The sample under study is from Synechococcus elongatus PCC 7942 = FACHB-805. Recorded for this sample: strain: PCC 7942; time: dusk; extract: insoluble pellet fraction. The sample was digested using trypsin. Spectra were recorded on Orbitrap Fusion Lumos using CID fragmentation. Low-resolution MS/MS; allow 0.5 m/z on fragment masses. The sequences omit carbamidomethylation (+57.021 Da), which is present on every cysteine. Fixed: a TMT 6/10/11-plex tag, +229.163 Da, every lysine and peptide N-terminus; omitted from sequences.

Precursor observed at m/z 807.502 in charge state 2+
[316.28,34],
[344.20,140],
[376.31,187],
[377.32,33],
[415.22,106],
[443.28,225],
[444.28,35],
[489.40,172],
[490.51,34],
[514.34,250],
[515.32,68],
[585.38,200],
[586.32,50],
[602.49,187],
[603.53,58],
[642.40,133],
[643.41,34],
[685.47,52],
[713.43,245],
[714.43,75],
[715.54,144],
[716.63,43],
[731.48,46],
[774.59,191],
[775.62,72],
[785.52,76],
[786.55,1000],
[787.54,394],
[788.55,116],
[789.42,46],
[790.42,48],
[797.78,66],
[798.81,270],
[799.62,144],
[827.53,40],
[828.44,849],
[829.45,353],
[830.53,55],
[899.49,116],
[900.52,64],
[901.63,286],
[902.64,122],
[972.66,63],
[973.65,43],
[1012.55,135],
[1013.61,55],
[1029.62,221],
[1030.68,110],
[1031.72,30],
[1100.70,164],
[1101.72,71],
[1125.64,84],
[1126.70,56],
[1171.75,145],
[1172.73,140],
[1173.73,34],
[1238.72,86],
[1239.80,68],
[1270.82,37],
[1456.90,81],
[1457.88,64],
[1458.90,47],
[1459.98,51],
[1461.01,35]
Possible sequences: {"NVAAGAN[Deamidated]AILLK": "99%"}
Modifications: deamidation on N7
Explained intensity: 83%
Bond coverage: 11 of 11
Order not shown by the fragments: none
Identified fragments:
376.31,y1
489.40,y2
602.49,y3
715.54,y4
786.55,y5
901.63,y6
972.66,y7
1029.62,y8
1100.70,y9
1171.75,y10
1270.82,y11
344.20,b1
443.28,b2
514.34,b3
585.38,b4
642.40,b5
713.43,b6
828.44,b7
899.49,b8
1012.55,b9
1125.64,b10
1238.72,b11
316.28,a1
415.22,a2
685.47,a6
798.81,precursor-H2O++
377.32,y1 iso1
444.28,b2 iso1
490.51,y2 iso1
586.32,b4 iso1
603.53,y3 iso1
643.41,b5 iso1
714.43,b6 iso1
716.63,y4 iso1
787.54,y5 iso1
829.45,b7 iso1
900.52,b8 iso1
902.64,y6 iso1
973.65,y7 iso1
1013.61,b9 iso1
1030.68,y8 iso1
1101.72,y9 iso1
1126.70,b10 iso1
1239.80,b11 iso1